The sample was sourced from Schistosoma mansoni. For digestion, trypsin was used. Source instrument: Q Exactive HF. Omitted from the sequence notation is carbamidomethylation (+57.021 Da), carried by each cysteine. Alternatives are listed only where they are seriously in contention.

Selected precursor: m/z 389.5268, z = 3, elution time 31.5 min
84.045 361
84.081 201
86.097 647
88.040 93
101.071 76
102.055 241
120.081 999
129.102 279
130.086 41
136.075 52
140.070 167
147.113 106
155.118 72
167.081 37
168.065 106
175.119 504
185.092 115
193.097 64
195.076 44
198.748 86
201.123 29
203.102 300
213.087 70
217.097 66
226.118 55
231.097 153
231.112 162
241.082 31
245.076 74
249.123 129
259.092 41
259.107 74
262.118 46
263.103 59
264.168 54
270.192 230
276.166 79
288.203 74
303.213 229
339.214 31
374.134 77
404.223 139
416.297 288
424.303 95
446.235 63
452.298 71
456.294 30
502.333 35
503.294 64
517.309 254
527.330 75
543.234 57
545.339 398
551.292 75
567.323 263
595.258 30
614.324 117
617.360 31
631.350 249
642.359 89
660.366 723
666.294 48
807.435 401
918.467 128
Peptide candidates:
- TEEFDELKR, high, 99%
Modifications: none | Calculated mass: 1165.5615 Da | Backbone bonds with an ion: 7 of 8 | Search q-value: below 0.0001 | Protein match: Paramyosin (A0A3Q0KEE5) | Position in protein: 302-310 | Protein's organism: Schistosoma mansoni | Measured neutral mass: 1165.559 Da
Peaks accounted for:
84.045 361 imm(E-H2O)
84.081 201 imm(K-NH3)
86.097 647 imm(L/I)
88.040 93 imm(D)
101.071 76 ?
102.055 241 imm(E)
120.081 999 imm(F)
129.102 279 ?
130.086 41 ?
136.075 52 ?
140.070 167 ?
147.113 106 ?
155.118 72 ?
167.081 37 ?
168.065 106 ?
175.119 504 y1
185.092 115 ?
193.097 64 ?
195.076 44 ?
198.748 86 ?
201.123 29 ?
203.102 300 a2
213.087 70 b2-H2O
217.097 66 ?
226.118 55 ?
231.097 153 b2
231.112 162 ?
241.082 31 internal EE-H2O
245.076 74 internal DE
249.123 129 ?
259.092 41 internal EE
259.107 74 ?
262.118 46 ?
263.103 59 internal FD
264.168 54 y4-H2O++
270.192 230 ?
276.166 79 ?
288.203 74 ?
303.213 229 y2
339.214 31 ?
374.134 77 ?
404.223 139 y6++
416.297 288 y3
424.303 95 ?
446.235 63 ?
452.298 71 ?
456.294 30 ?
502.333 35 ?
503.294 64 ?
517.309 254 ?
527.330 75 y4-H2O
543.234 57 ?
545.339 398 y4
551.292 75 ?
567.323 263 ?
595.258 30 ?
614.324 117 ?
617.360 31 ?
631.350 249 ?
642.359 89 y5-H2O
660.366 723 y5
666.294 48 ?
807.435 401 y6
918.467 128 y7-H2O